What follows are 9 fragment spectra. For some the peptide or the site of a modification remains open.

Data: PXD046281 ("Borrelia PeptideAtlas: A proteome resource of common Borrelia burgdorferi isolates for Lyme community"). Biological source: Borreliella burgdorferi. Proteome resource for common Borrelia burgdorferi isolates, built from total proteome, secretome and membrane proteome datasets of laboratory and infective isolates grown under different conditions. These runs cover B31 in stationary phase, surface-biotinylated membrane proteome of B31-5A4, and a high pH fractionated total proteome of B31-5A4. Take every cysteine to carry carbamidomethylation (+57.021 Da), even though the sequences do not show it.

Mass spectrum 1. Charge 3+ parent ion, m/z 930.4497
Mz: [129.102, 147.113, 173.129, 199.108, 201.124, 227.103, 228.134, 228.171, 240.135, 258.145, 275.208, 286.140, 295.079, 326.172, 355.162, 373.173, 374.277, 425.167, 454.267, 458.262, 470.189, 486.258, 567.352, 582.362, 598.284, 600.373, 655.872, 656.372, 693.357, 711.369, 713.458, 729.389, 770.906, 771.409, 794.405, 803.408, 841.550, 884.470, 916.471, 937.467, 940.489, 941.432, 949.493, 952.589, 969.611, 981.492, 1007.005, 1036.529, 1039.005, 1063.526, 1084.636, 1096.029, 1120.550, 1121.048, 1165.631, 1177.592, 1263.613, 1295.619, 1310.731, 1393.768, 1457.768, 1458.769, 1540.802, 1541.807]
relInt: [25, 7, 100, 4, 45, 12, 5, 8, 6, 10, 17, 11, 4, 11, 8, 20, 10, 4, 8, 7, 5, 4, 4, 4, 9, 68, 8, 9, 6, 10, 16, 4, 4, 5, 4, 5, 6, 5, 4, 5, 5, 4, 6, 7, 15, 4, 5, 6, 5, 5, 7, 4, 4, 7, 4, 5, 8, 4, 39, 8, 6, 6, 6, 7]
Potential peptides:
#1 SLGDLNNDENLM[Oxidation]M[Oxidation]PEDQKLPEVKK	confident, 99%
Fragment annotation: 129.102: y1-18 | 147.113: y1 | 173.129: a2 | 199.108: internal PE-28 | 201.124: b2 | 227.103: internal PE | 228.134: internal LN | 228.171: internal VK | 240.135: b3-18 | 258.145: b3 | 275.208: y2 | 286.140: internal LGD | 295.079: internal M[Oxidation]M[Oxidation] | 326.172: internal PEV | 355.162: b4-18 | 373.173: b4 | 374.277: y3 | 454.267: internal PEVK | 458.262: a5 | 470.189: internal PEDQ | 486.258: b5 | 582.362: y5-18 | 598.284: internal PEDQK | 600.373: y5 | 655.872: y11^2 | 656.372: y11^2 isotope | 711.369: internal PEDQKL | 713.458: y6 | 729.389: y12^2 | 841.550: y7 | 884.470: y15-64^2 | 916.471: y15^2 | 952.589: y8-17 | 969.611: y8 | 1084.636: y9 | 1310.731: y11 | 1393.768: y12-64 | 1457.768: y12 | 1458.769: y12 isotope | 1540.802: y13-64 | 1541.807: y13-64 isotope

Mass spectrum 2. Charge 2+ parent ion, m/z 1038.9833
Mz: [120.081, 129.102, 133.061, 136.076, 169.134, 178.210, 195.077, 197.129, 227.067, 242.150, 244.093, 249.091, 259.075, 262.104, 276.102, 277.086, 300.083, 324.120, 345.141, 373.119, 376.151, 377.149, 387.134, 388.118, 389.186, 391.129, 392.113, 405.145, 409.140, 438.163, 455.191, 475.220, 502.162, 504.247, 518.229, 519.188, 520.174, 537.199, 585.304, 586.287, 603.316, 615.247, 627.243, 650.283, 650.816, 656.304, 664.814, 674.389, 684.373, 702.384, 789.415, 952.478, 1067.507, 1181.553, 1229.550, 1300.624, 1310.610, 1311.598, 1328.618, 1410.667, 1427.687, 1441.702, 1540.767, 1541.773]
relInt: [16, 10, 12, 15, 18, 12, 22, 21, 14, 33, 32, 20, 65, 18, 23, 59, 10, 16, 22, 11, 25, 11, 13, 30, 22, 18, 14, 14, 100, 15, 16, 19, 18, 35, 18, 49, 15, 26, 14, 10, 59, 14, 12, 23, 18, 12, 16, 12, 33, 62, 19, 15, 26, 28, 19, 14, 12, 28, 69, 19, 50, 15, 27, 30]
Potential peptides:
#1 VPYDKVSYDNFVLQM[Oxidation]EN	confident, 99%
Fragment annotation: 120.081: imm. F | 133.061: y1 | 136.076: imm. Y | 169.134: a2 | 197.129: b2 | 242.150: internal LQ | 244.093: y2-18 | 249.091: internal M[Oxidation]E-28 | 259.075: internal M[Oxidation]E-18 | 262.104: y2 | 276.102: internal QM[Oxidation] | 277.086: internal M[Oxidation]E | 345.141: y3-64 | 376.151: internal PYD | 377.149: internal DNF | 387.134: internal QM[Oxidation]E-18 | 389.186: internal LQM[Oxidation] | 391.129: y3-18 | 392.113: y3-17 | 405.145: internal QM[Oxidation]E | 409.140: y3 | 475.220: b4 | 504.247: internal PYDK | 518.229: internal LQM[Oxidation]E | 519.188: y4-18 | 520.174: y4-17 | 537.199: y4 | 585.304: b5-18 | 586.287: b5-17 | 603.316: b5 | 650.283: y5 | 656.304: b11-17^2 | 664.814: b11^2 | 674.389: a6 | 684.373: b6-18 | 702.384: b6 | 789.415: b7 | 952.478: b8 | 1067.507: b9 | 1181.553: b10 | 1300.624: a11 | 1310.610: b11-18 | 1311.598: b11-17 | 1328.618: b11 | 1410.667: b12-17 | 1427.687: b12 | 1540.767: b13 | 1541.773: b13 isotope

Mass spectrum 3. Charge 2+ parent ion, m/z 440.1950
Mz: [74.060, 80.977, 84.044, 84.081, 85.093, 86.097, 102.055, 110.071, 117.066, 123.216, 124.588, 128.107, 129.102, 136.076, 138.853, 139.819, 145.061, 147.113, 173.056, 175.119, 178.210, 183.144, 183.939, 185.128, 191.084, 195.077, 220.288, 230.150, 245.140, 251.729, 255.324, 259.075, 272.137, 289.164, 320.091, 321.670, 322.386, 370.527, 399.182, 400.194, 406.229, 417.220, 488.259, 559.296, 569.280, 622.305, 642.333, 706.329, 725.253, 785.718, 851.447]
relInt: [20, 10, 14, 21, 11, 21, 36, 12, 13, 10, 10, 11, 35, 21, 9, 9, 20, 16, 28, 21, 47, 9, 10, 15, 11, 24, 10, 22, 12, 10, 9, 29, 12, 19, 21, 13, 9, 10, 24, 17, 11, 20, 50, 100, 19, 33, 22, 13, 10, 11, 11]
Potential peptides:
#1 [Acetyl]-EM[Oxidation]AAQNR with an M+2 precursor	fairly confident, 90%
Fragment annotation: 84.044: imm. E-18 | 102.055: imm. E | 175.119: y1 | 272.137: y2-17 | 289.164: y2 | 400.194: y3-17 | 417.220: y3 | 488.259: y4 | 559.296: y5 | 642.333: y6-64 | 706.329: y6

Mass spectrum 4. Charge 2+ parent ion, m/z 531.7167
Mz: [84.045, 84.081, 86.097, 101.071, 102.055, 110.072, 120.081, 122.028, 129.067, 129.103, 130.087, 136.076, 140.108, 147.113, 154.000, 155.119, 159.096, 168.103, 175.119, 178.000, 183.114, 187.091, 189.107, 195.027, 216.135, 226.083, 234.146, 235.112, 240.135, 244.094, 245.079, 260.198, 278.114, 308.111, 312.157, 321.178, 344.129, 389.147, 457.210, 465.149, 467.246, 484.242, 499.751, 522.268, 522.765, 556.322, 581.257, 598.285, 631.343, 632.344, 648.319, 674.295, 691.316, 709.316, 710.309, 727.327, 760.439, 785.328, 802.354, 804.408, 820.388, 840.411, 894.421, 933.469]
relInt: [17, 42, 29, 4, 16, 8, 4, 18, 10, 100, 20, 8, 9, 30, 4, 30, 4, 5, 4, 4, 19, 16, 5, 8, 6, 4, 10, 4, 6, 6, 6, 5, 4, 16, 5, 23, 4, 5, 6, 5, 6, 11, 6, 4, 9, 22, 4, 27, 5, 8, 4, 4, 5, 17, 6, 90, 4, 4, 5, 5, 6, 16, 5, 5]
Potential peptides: no peptide assigned

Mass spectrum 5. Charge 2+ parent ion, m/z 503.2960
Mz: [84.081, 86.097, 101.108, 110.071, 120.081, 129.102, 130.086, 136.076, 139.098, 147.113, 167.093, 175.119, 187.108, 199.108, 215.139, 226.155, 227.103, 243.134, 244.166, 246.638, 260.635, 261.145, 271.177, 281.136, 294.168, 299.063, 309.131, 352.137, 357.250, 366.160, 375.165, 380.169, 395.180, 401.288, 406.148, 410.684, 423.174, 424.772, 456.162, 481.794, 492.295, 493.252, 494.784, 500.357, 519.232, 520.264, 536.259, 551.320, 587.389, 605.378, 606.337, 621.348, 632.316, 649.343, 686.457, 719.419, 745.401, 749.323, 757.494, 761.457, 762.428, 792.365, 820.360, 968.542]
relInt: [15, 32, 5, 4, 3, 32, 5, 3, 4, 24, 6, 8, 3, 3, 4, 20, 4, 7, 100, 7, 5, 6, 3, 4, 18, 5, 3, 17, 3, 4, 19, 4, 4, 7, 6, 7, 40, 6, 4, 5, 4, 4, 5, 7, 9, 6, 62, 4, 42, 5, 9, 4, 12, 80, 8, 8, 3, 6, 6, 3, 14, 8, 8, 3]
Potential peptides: none found

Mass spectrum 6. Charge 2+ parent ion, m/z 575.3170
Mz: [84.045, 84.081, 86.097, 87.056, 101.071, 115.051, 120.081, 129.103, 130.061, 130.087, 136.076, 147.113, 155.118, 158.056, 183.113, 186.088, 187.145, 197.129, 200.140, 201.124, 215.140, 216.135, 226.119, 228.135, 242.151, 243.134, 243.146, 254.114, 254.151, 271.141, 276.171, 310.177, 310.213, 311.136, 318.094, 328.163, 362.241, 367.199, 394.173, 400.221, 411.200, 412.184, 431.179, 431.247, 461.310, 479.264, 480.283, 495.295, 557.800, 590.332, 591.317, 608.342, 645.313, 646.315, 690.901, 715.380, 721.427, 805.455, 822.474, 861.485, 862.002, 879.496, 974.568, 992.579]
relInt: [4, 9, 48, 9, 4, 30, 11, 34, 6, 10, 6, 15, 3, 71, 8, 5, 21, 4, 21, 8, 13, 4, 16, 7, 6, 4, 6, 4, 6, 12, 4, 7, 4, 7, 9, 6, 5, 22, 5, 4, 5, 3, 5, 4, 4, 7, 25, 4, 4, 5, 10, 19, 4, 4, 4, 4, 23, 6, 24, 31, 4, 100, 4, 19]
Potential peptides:
#1 [Acetyl]-NIGTIQLGYK with an M+1 precursor	tentative, 45%
#2 [Acetyl]-N[Deamidated]IGTIQLGYK	tentative, 40%
Fragment annotation, assuming the first: 84.045: imm. Q-17 | 84.081: imm. K-17 | 86.097: imm. L/I | 87.056: imm. N | 101.071: imm. Q | 129.103: y1-18 | 130.087: y1-17 | 136.076: imm. Y | 147.113: y1 | 187.145: internal TI-28 | 197.129: internal TI-18 | 215.140: internal TI | 242.151: a2 | 310.177: y2 | 367.199: y3 | 400.221: internal GTIQ | 431.247: y8-18^2 | 480.283: y4 | 591.317: y5-17 | 608.342: y5 | 721.427: y6 | 805.455: y7-17 | 822.474: y7 | 861.485: y8-18 | 879.496: y8 | 974.568: y9-18 | 992.579: y9

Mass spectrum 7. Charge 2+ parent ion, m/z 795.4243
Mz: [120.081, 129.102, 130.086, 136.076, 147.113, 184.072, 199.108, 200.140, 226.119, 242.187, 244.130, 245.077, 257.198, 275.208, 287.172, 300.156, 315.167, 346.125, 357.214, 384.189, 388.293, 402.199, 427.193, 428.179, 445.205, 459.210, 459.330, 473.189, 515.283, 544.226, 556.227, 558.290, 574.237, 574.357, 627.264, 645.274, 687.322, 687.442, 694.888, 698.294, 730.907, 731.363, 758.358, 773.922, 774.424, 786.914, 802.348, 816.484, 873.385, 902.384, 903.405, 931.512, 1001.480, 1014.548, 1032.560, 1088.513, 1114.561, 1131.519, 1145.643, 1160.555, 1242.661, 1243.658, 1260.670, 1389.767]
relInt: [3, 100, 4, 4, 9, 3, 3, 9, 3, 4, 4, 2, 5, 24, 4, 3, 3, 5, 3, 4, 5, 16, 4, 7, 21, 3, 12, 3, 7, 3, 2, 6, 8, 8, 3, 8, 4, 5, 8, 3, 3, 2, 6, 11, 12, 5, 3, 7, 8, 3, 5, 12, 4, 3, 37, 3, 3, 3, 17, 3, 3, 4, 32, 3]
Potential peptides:
#1 [Acetyl]-SAKDITDEIDAIKK with an M+1 precursor	confident, 99%
Fragment annotation: 129.102: y1-18 | 130.086: y1-17 | 147.113: y1 | 257.198: y2-18 | 275.208: y2 | 300.156: internal IDA | 315.167: internal AKD | 346.125: internal TDE | 357.214: internal KDI | 388.293: y3 | 459.210: internal ITDE | 459.330: y4 | 473.189: internal DEID | 574.357: y5 | 687.442: y6 | 694.888: y12^2 | 816.484: y7 | 931.512: y8 | 1014.548: y9-18 | 1032.560: y9 | 1145.643: y10 | 1242.661: y11-18 | 1243.658: y11-18 isotope | 1260.670: y11

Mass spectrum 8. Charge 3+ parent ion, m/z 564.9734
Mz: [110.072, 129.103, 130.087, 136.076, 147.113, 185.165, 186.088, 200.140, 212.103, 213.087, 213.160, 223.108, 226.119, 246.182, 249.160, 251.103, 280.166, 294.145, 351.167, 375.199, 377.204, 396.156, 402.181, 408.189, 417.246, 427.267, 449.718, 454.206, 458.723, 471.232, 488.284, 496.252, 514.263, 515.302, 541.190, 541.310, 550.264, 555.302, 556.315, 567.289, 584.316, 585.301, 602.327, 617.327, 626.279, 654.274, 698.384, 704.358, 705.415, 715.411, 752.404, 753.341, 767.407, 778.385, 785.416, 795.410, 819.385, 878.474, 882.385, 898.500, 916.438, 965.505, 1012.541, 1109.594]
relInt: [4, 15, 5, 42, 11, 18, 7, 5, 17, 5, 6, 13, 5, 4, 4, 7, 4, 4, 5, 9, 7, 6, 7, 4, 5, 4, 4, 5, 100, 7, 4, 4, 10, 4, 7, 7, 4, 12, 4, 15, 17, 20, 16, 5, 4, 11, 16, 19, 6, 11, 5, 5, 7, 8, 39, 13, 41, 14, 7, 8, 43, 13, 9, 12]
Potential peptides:
#1 [Acetyl]-N[Deamidated]KANIPNISIAHTEK	leaning, 75%
#2 [Acetyl]-NKAN[Deamidated]IPNISIAHTEK	doubtful, 15%
Fragment annotation, assuming the first: 110.072: imm. H | 129.103: y1-18 | 130.087: y1-17 | 147.113: y1 | 377.204: y3 | 427.267: internal KANI | 496.252: y4-18 | 514.263: y4 | 555.302: y10^2 | 585.301: y5 | 698.384: y6 | 767.407: y7-18 | 785.416: y7 | 898.500: y8 | 1012.541: y9 | 1109.594: y10

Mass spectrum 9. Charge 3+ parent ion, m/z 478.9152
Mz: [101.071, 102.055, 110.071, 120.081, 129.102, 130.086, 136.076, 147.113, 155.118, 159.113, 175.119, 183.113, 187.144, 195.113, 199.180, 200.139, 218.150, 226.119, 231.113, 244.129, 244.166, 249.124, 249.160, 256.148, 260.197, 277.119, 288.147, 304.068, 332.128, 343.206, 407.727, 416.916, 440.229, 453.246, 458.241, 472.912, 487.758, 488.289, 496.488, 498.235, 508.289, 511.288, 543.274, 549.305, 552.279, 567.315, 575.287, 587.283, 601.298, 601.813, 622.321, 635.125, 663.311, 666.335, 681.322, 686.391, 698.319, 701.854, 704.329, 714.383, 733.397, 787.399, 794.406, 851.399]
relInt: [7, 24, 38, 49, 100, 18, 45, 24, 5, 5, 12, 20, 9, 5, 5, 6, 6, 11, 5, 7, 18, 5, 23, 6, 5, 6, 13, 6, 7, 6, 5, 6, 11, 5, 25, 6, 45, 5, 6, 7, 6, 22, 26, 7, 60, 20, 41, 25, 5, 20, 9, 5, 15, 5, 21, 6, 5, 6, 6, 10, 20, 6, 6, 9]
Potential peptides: unidentified